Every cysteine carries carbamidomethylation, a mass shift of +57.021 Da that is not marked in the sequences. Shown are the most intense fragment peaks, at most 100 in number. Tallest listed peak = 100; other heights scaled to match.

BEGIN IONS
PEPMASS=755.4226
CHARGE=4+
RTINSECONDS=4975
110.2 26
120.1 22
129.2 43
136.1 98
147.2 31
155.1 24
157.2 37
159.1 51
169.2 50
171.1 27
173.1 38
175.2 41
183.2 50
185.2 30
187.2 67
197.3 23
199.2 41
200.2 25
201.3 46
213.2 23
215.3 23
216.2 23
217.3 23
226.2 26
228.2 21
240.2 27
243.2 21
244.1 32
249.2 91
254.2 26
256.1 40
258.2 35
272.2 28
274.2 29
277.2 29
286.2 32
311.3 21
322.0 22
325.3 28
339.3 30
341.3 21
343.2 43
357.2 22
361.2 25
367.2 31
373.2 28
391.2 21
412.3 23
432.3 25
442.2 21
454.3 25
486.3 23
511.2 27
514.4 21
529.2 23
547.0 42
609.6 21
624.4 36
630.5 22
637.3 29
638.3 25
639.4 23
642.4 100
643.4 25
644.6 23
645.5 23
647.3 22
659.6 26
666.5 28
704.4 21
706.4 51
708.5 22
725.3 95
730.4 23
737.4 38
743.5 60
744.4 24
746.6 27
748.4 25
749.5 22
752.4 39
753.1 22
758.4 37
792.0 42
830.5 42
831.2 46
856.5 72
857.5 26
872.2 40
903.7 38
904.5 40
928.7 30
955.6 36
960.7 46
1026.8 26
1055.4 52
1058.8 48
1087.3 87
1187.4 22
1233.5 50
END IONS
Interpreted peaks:
110.2 → imm. H
157.2 → y1-H2O
159.1 → a2
169.2 → b2-H2O
175.2 → y1
187.2 → b2
256.1 → b3-H2O or y2-H2O
274.2 → y2 or b3
322.0 → y6 2+
343.2 → b4-H2O or y3-H2O
361.2 → y3 or b4
432.3 → y4
529.2 → b6-H2O
547.0 → y10 2+
642.4 → y6
643.4 → y6 isotope
706.4 → y20 3+
725.3 → y21 3+
743.5 → y7
744.4 → y7 isotope
758.4 → b16 2+ or y22 3+
792.0 → y23 3+
830.5 → y16 2+
856.5 → y8
857.5 → y8 isotope
904.5 → y17 2+
955.6 → y9
960.7 → y18 2+
1058.8 → y20 2+
1087.3 → y21 2+
1187.4 → y23 2+
Rank 1: VSSSEGVTVGPVLM(ox)GVSKPVHVLTPIASVR
How sure: 0.99
Mods: oxidation on M14
Chemical formula: C133H228N36O41S
Precursor error: +1.0 ppm
Intensity explained: 40%

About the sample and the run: Sample source (organism): Salmonella phage SPN3US. Sample conditions: material: cells; medium: M9CA medium with glucose. The enzyme used for digestion was trypsin. Mass spectrometer used: Orbitrap Fusion Lumos. Fragment m/z values are accurate only to about 0.5.